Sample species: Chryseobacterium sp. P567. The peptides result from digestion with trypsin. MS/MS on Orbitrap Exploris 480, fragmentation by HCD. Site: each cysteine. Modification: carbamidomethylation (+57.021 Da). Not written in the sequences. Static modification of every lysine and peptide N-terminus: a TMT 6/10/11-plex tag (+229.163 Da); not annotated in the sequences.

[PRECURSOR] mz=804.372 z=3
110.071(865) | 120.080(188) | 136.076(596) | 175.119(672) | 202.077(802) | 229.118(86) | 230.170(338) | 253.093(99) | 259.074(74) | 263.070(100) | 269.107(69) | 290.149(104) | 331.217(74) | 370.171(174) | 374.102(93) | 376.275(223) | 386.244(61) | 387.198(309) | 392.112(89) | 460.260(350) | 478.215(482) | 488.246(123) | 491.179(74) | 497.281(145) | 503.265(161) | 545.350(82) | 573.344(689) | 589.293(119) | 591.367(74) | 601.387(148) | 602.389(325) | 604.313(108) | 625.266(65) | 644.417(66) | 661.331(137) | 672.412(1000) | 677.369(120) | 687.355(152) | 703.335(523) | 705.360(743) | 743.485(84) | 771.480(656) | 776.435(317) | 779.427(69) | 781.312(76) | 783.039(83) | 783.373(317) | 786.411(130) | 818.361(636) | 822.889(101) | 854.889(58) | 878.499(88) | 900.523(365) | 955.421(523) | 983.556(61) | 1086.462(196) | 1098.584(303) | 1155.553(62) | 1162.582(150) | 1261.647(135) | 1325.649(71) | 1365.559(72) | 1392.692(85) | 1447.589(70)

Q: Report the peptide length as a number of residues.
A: 18 residues long.

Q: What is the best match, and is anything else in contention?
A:
- TEIVVEM(ox)DYMHN(deam)NTTPDR, probability 0.99

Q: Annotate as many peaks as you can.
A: 110.071 [Imm-H], 136.076 [Imm-Y], 175.119 [y1], 229.118 [internal VE], 230.170 [tag ion], 253.093 [internal HN(deam)], 263.070 [internal M(ox)D], 269.107 [internal MH], 290.149 [y2], 331.217 [b1], 370.171 [y3-NH3], 374.102 [internal EM(ox)D-H2O], 387.198 [y3], 392.112 [internal EM(ox)D], 460.260 [b2], 478.215 [y8++], 488.246 [y4], 491.179 [internal VEM(ox)D], 545.350 [a3], 573.344 [b3], 589.293 [y5], 625.266 [y10++], 644.417 [a4], 672.412 [b4], 703.335 [y6], 743.485 [a5], 771.480 [b5], 783.039 [precursor-CH4SO+++], 818.361 [y7], 854.889 [b12++], 900.523 [b6], 955.421 [y8], 983.556 [b7-CH4SO], 1086.462 [y9], 1098.584 [b8-CH4SO], 1162.582 [b8], 1261.647 [b9-CH4SO], 1325.649 [b9], 1392.692 [b10-CH4SO], 1447.589 [y12-CH4SO]

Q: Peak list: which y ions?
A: y1, y2, y3, y4, y5, y6, y7, y8, y9 and y10.